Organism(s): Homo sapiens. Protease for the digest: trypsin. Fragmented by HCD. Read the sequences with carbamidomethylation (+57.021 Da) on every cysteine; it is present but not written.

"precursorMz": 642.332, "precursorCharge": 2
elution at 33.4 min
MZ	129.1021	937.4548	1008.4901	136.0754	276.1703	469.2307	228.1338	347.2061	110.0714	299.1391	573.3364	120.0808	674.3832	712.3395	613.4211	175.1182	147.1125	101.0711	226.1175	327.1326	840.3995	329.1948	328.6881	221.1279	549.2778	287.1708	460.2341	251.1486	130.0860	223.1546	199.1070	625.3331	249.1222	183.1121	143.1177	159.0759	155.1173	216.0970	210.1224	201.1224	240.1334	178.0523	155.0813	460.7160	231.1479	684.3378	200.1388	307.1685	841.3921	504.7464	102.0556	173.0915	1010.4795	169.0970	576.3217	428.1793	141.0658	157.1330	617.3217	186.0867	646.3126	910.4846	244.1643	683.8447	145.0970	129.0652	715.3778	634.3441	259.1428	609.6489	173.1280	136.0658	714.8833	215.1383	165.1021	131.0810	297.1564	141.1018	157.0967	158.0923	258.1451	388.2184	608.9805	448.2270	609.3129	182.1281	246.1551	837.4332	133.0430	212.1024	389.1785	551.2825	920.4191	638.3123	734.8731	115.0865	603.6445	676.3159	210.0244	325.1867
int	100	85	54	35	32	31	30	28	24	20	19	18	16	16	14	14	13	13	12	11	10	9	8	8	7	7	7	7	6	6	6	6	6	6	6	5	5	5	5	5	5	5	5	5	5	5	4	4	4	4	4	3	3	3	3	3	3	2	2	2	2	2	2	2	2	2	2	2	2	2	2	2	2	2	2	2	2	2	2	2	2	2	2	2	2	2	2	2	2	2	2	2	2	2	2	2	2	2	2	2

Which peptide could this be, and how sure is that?
FKAPQYTMAAR
Probability correct: 99%
Lower-ranked matches: none

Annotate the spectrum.
101.07 -> immonium Q | 120.08 -> immonium F | 136.08 -> immonium Y | 141.10 -> internal AP-CO | 158.09 -> y1-NH3 | 169.10 -> internal AP | 175.12 -> y1 | 200.14 -> internal KA | 226.12 -> internal PQ | 246.16 -> y2 | 259.14 -> b2-NH3 | 276.17 -> b2 | 297.16 -> internal APQ | 329.19 -> b3-H2O | 347.21 -> b3 | 389.18 -> internal PQY | 448.23 -> y4 | 460.72 -> y8-NH3++ | 469.23 -> y8++ | 504.75 -> y9++ | 549.28 -> y5 | 712.34 -> y6 | 840.40 -> y7 | 920.42 -> y8-NH3 | 937.45 -> y8 | 1008.49 -> y9

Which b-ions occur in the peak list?
b2 and b3.